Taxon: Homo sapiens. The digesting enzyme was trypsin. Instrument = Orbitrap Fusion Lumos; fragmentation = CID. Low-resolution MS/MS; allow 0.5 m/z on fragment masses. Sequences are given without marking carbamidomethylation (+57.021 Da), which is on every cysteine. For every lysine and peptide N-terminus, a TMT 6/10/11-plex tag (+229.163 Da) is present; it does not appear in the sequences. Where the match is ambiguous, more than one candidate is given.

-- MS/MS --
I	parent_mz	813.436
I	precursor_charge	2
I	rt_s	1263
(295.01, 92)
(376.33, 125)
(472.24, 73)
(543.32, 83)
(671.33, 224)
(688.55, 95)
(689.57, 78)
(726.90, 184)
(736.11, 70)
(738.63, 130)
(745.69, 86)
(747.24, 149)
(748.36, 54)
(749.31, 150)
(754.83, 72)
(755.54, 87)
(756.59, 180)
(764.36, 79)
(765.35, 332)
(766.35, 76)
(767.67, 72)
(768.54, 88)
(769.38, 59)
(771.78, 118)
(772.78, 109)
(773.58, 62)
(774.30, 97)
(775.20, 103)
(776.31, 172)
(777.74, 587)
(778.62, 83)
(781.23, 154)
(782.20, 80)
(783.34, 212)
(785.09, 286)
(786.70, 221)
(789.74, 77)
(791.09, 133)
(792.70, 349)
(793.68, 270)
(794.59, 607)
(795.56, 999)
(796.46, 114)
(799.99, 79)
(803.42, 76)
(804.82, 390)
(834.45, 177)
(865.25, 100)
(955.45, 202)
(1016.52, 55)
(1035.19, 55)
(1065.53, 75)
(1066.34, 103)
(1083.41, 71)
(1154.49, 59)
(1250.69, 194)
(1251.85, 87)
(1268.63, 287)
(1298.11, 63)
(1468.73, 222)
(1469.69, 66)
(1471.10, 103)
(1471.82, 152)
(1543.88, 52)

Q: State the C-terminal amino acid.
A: Lysine (K).

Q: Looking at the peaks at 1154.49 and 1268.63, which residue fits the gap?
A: The observed gap, 114.14, agrees with the residue mass of asparagine (N), 114.04.

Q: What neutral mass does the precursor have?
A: 1624.857 Da. Working: subtract the proton mass 1.00728 from the m/z, then multiply by 2.

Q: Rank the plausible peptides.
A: QNAQYSNSQK
Posterior probability: 99%

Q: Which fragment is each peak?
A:
376.33: y1
955.45: y6
1154.49: y8
1268.63: y9
472.24: b2
543.32: b3
671.33: b4
834.45: b5
1250.69: b9
1065.53: y7-H2O
804.82: precursor-H2O²⁺
1251.85: b9+i

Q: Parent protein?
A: CASP8-associated protein 2 (CASP8AP2, Q9UKL3), residues 1172 to 1181.

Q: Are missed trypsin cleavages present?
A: None.

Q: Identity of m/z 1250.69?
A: Ion b9 is the peak at m/z 1250.69: the first 9 residues (QNAQYSNSQ), charge 1+.